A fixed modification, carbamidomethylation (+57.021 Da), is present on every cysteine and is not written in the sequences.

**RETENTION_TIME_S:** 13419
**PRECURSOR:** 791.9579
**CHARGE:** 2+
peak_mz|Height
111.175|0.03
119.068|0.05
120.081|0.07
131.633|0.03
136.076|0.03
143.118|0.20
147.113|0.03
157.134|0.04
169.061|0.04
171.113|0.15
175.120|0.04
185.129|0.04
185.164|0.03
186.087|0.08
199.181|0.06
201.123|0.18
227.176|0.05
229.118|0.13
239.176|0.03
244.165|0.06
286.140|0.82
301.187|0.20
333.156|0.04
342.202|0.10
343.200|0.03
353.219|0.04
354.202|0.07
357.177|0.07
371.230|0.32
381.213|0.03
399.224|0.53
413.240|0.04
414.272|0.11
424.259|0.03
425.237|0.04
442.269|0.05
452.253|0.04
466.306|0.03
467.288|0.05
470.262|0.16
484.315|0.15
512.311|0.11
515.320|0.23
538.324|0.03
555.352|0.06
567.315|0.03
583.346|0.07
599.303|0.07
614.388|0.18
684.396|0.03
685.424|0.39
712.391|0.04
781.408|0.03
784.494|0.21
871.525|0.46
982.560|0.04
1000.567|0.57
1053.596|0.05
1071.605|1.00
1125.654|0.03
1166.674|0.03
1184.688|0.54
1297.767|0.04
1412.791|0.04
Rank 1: GIDILAESVAVTLGPK, probability 99%
Molecular formula: C71H123N17O23 | Mass error: +2.2 ppm | Explained intensity: 86% | Bond coverage: 14 of 15 | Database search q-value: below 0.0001 | Observed mass: 1581.901 Da | Order not fixed by the main ion series: G1-I2
Labelled peaks: 1071.61 = y11 | 286.14 = b3 | 1000.57 = y10 | 1184.69 = y12 | 399.22 = b4 | 871.53 = y9 | 685.42 = y7 | 371.23 = a4 | 515.32 = y5 | 784.49 = y8 | 301.19 = y3 | 143.12 = a2 | 201.12 = int. VT | 614.39 = y6 | 171.11 = b2 | 484.32 = a5 | 229.12 = int. ID | 512.31 = b5 | 414.27 = y4 | 342.20 = int. IDI | 583.35 = b6 | 244.17 = y2 | 199.18 = int. IL-CO | 555.35 = a6 | 227.18 = int. IL | 1053.60 = y11-H2O | 982.56 = y10-H2O | 185.13 = int. LA | 712.39 = b7 | 1412.79 = y14 | 413.24 = int. DILA | 1297.77 = y13 | 157.13 = int. LA-CO | 781.41 = b8-H2O | 147.11 = y1 | 381.21 = b4-H2O | 1166.67 = y12-H2O | 684.40 = a7

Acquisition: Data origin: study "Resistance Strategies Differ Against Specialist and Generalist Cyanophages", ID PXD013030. Experimental condition: organism: Synechococcus; treatment: cyanophage infection. Enzymatic digestion was performed using trypsin. Fragmentation: HCD; instrument: Q Exactive.